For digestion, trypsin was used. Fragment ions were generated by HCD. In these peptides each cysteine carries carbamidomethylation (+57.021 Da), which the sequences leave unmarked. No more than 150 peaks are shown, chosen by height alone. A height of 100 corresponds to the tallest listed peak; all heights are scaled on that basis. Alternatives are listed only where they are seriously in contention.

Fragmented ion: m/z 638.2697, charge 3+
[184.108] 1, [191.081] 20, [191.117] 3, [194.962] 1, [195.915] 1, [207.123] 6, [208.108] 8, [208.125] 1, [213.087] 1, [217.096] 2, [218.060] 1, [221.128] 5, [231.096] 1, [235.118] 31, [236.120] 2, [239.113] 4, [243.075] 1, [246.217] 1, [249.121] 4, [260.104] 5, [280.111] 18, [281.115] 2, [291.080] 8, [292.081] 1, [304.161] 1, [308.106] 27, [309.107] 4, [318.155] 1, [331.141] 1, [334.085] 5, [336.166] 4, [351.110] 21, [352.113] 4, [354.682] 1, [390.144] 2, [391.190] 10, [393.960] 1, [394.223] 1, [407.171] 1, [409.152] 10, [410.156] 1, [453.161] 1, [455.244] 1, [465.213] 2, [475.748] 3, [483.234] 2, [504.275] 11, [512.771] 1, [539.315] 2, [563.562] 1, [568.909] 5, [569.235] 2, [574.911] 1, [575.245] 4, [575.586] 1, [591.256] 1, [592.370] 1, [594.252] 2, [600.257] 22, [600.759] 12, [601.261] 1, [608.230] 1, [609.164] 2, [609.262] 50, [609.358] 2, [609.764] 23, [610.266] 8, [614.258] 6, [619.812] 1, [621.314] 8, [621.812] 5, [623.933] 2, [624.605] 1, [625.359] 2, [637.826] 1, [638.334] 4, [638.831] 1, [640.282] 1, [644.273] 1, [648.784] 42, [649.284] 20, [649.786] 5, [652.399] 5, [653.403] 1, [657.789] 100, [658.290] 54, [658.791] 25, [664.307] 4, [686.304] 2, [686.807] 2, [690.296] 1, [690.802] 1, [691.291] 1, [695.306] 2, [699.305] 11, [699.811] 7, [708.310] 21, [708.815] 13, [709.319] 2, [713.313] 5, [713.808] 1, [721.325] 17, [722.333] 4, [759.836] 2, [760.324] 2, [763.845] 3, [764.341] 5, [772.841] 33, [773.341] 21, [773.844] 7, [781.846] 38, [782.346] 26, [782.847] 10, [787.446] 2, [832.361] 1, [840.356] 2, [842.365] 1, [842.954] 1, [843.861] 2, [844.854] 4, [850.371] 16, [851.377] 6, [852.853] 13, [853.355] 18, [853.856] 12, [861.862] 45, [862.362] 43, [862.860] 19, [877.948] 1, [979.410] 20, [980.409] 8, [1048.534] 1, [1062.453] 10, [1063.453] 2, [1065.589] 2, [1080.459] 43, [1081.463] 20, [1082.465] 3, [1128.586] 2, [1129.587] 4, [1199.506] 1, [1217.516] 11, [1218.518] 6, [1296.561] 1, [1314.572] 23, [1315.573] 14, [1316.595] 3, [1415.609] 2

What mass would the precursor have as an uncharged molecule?
1911.787 Da, the result of (m/z minus 1.00728) times 3.

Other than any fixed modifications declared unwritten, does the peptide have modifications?
Yes, this peptide carries carbamylation on the N-terminus.

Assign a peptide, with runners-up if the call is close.
[+43.0058]-FCFTPHTEEGCLSER (0.99)

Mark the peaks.
191.081 [b1] | 207.123 [PH-CO internal] | 208.125 [PH-CO internal iso1] | 213.087 [TE-H2O internal] | 218.060 [GC internal] | 221.128 [FT-CO internal] | 231.096 [TE internal] | 235.118 [PH internal] | 236.120 [PH internal iso1] | 239.113 [HT internal] | 249.121 [FT internal] | 280.111 [CF-CO internal] | 281.115 [CF-CO internal iso1] | 304.161 [y2] | 308.106 [CF internal] | 309.107 [CF internal iso1] | 318.155 [TPH-H2O internal] | 331.141 [GCL internal] | 336.166 [TPH internal] | 351.110 [b2] | 352.113 [b2 iso1] | 391.190 [y3] | 409.152 [CFT internal] | 410.156 [CFT internal iso1] | 483.234 [FTPH internal] | 504.275 [y4] | 574.911 [y14^3] | 594.252 [PHTEE internal] | 600.257 [y10-H2O^2] | 600.759 [y10-H2O^2 iso1] | 601.261 [y10-H2O^2 iso2] | 609.262 [y10^2] | 609.764 [y10^2 iso1] | 610.266 [y10^2 iso2] | 648.784 [y11-H2O^2] | 649.284 [y11-H2O^2 iso1] | 649.786 [y11-H2O^2 iso2] | 657.789 [y11^2] | 658.290 [y11^2 iso1] | 658.791 [y11^2 iso2] | 664.307 [y5] | 699.305 [y12-H2O^2] | 699.811 [y12-H2O^2 iso1] | 708.310 [y12^2] | 708.815 [y12^2 iso1] | 709.319 [y12^2 iso2] | 721.325 [y6] | 722.333 [y6 iso1] | 772.841 [y13-H2O^2] | 773.341 [y13-H2O^2 iso1] | 773.844 [y13-H2O^2 iso2] | 781.846 [y13^2] | 782.346 [y13^2 iso1] | 782.847 [y13^2 iso2] | 832.361 [y7-H2O] | 850.371 [y7] | 851.377 [y7 iso1] | 852.853 [y14-H2O^2] | 853.355 [y14-NH3^2] | 853.856 [y14-NH3^2 iso1] | 861.862 [y14^2] | 862.362 [y14^2 iso1] | 862.860 [y14^2 iso2] | 979.410 [y8] | 980.409 [y8 iso1] | 1062.453 [y9-H2O] | 1063.453 [y9-H2O iso1] | 1080.459 [y9] | 1081.463 [y9 iso1] | 1082.465 [y9 iso2] | 1199.506 [y10-H2O] | 1217.516 [y10] | 1218.518 [y10 iso1] | 1296.561 [y11-H2O] | 1314.572 [y11] | 1315.573 [y11 iso1] | 1415.609 [y12]